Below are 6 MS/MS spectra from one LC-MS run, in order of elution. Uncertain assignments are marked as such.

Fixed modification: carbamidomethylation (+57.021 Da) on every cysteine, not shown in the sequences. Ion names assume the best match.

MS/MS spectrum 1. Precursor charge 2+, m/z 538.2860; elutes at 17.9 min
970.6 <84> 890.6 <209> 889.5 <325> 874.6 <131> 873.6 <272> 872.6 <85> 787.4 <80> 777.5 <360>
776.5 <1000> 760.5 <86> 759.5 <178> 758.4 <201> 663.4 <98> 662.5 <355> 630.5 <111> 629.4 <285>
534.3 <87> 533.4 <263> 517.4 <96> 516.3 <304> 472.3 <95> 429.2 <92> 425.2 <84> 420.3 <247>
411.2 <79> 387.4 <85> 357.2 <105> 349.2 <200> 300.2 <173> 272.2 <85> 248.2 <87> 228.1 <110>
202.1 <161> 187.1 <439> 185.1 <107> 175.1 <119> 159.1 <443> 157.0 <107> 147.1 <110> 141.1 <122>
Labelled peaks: 147.1 is y1, 248.2 is y2, 349.2 is y3, 420.3 is y4, 533.4 is y5, 662.5 is y6, 776.5 is y7, 889.5 is y8, 187.1 is b2, 300.2 is b3, 516.3 is y5-NH3, 758.4 is y7-H2O, 159.1 is a2, 272.2 is a3, 517.4 is y5-NH3 iso1, 534.3 is y5 iso1, 663.4 is y6 iso1, 777.5 is y7 iso1, 890.6 is y8 iso1
Best hit: DALNELATTK
Posterior probability: 0.99
Molecular formula: C45H78N12O18 | Order taken from the database: D1-A2

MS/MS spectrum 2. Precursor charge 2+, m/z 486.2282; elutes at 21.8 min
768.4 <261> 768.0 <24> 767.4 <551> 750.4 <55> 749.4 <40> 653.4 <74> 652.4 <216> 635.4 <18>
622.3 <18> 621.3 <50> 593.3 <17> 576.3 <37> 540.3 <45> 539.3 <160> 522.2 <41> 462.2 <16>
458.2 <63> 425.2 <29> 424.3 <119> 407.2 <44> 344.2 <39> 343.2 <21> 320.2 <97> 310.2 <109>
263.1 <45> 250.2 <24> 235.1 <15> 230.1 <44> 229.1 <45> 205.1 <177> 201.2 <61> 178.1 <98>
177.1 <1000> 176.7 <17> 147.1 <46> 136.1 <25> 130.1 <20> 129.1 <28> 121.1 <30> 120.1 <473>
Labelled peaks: 147.1 is y1, 310.2 is y2, 424.3 is y3, 539.3 is y4, 652.4 is y5, 767.4 is y6, 205.1 is b2, 320.2 is b3, 129.1 is y1-H2O, 407.2 is y3-NH3, 522.2 is y4-NH3, 635.4 is y5-NH3, 749.4 is y6-H2O, 750.4 is y6-NH3, 177.1 is a2, 120.1 is immonium F, 136.1 is immonium Y, 425.2 is y3 iso1, 540.3 is y4 iso1, 653.4 is y5 iso1
Best hit: GFDLDNYK
Posterior probability: 0.99
Molecular formula: C44H62N10O15 | Order taken from the database: G1-F2

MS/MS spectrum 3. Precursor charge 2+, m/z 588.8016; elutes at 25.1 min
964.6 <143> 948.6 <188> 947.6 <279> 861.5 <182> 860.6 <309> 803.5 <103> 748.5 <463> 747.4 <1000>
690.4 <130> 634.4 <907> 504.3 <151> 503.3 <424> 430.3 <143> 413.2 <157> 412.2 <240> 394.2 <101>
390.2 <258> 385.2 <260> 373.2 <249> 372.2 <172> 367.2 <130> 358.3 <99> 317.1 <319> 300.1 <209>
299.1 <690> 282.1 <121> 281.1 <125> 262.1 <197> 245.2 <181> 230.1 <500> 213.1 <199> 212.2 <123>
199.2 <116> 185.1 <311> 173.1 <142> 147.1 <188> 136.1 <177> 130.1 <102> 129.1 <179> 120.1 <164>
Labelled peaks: 147.1 is y1, 262.1 is y2, 390.2 is y3, 503.3 is y4, 634.4 is y5, 747.4 is y6, 860.6 is y7, 947.6 is y8, 230.1 is b2, 317.1 is b3, 430.3 is b4, 129.1 is y1-H2O, 245.2 is y2-NH3, 372.2 is y3-H2O, 373.2 is y3-NH3, 212.2 is b2-H2O, 213.1 is b2-NH3, 299.1 is b3-H2O, 412.2 is b4-H2O, 504.3 is y4 iso1, 748.5 is y6 iso1, 861.5 is y7 iso1, 948.6 is y8 iso1
Best hit: DNSLIMLQDK
Posterior probability: 0.99
Molecular formula: C49H85N13O18S | Order taken from the database: D1-N2

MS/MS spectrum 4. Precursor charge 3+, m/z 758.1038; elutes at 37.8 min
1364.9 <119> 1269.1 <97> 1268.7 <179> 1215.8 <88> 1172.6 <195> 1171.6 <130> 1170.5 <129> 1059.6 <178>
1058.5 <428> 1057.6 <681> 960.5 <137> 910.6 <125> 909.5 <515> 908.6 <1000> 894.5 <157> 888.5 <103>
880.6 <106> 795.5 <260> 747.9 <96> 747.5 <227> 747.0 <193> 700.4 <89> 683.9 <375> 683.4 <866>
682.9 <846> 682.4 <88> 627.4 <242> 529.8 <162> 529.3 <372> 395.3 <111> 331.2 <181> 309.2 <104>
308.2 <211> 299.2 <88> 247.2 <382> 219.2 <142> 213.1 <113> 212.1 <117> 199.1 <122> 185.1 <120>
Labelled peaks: 331.2 is y3, 960.5 is y9, 1057.6 is y10, 529.3 is y10 2+, 1364.9 is y13, 682.9 is y13 2+, 627.4 is b6, 795.5 is b8, 908.6 is b9, 1215.8 is b12, 909.5 is b9 iso1, 1058.5 is y10 iso1
Best hit: KGQSIIPAIPPIPGTEITQPSK
Posterior probability: 0.90
Molecular formula: C103H174N26O31 | Order taken from the database: K1-I6, P7-A8, P10-I12, G14-Q19, P20-K22

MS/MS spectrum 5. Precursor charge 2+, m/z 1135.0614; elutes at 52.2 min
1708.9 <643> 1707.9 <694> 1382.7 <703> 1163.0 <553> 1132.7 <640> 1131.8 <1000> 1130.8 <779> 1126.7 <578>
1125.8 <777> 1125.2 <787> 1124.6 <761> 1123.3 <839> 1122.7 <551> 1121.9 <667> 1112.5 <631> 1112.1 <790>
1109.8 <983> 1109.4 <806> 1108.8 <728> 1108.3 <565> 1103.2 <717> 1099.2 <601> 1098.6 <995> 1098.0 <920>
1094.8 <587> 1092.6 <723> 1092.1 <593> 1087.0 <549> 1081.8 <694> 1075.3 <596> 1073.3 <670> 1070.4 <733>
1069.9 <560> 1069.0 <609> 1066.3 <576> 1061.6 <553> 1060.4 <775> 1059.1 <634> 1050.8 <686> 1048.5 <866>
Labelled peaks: 1382.7 is y13, 1707.9 is y16, 1708.9 is y16 iso1
Best hit: VSNFNPVESIQNLFTGSSSNK
Posterior probability: 0.60

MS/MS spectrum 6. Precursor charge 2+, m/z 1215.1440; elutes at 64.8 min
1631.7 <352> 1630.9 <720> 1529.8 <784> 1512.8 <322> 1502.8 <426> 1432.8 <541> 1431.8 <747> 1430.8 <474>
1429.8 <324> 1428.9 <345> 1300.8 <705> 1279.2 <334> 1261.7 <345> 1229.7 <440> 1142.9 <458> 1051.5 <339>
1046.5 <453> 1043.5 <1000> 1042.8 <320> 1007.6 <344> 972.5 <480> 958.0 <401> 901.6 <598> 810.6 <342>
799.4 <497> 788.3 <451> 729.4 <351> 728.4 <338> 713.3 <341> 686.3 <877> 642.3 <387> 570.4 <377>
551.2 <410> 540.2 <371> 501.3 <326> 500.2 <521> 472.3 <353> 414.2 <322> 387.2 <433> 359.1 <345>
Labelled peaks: 501.3 is y5, 788.3 is y8, 901.6 is y9, 972.5 is y10, 1043.5 is y11, 1229.7 is y13, 1300.8 is y14, 1428.9 is y15, 1529.8 is y16, 1630.9 is y17, 387.2 is b4, 500.2 is b5, 686.3 is b7, 799.4 is b8, 472.3 is a5, 1429.8 is y15 iso1
Best hit: LADSIADITTQASVAAIESAGISPK
Posterior probability: 0.99
Molecular formula: C104H177N27O39 | Order taken from the database: L1-S4, A6-D7, S13-V14, E18-A20, G21-K25

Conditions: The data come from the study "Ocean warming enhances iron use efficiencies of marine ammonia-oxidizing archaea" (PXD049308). The biological material was derived from Nitrosopumilus maritimus SCM1. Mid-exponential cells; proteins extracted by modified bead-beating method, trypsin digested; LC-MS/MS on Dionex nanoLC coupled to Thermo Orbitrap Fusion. Enzymatic digestion was performed using trypsin. These spectra were measured on Orbitrap Fusion. Fragment m/z values are accurate only to about 0.5.